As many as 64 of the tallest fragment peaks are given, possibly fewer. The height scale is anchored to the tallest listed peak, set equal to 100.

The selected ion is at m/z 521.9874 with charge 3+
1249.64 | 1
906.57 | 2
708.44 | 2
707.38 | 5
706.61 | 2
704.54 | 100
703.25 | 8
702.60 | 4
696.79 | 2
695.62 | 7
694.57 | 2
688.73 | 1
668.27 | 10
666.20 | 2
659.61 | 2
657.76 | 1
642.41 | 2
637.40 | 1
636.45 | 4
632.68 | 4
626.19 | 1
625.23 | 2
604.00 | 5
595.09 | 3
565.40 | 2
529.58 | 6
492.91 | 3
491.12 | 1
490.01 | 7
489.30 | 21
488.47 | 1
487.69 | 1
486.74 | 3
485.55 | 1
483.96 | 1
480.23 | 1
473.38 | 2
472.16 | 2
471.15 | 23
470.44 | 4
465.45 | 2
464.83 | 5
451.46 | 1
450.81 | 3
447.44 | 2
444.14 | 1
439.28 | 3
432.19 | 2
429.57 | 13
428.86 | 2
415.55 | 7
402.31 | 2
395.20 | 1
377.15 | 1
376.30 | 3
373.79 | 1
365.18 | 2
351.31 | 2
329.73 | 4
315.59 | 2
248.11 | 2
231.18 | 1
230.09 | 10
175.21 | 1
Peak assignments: 376.30 y(1)+ +K(+229.16), 636.45 y(3)+ +EM, 707.38 y(4)+ +A, 632.68 y(7)++ +K(+229.16)AQ, 329.73 b(2)++ +(+229.16)-AK(+229.16), 365.18 b(3)++ +A, 429.57 b(4)++ +Q, 464.83 b(5)++ +A, 529.58 b(6)++ +E, 595.09 b(7)++ +M, 489.30 y(2)-H2O+, 637.40 y(3)+ isotope, 708.44 y(4)+ isotope
Proposed peptides: {"(+229.16)-AK(+229.16)AQAEMK(+229.16)": "90%"}
PTMs: a TMT 6/10/11-plex tag on the N-terminus, a TMT 6/10/11-plex tag on K2 and a TMT 6/10/11-plex tag on K8
Precursor mass error: -1.2 ppm
Explained intensity: 23%
Cleavages seen: 7 of 7
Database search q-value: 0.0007
Source protein: threonine synthase (PCAL00307_LOCUS12747, A0A7S3ZXT9)
Species: Pelagomonas calceolata
Order not shown by the fragments: none

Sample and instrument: Species of origin: Pelagomonas calceolata. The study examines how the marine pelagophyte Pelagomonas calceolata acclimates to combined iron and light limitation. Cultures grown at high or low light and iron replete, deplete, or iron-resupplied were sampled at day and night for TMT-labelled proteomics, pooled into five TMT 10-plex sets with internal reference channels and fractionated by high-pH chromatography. Recorded for this sample: strain: CCMP1756; material: cells; medium: Aquil synthetic seawater; mixed conditions: iron replete, deplete and resupply at high and low light, day and night, plus pooled reference; fraction: 3. Cleavage enzyme: trypsin. Instrument used: LTQ Orbitrap Velos. Fragmentation used: CID. The fragment scans are low resolution (about ±0.5 m/z).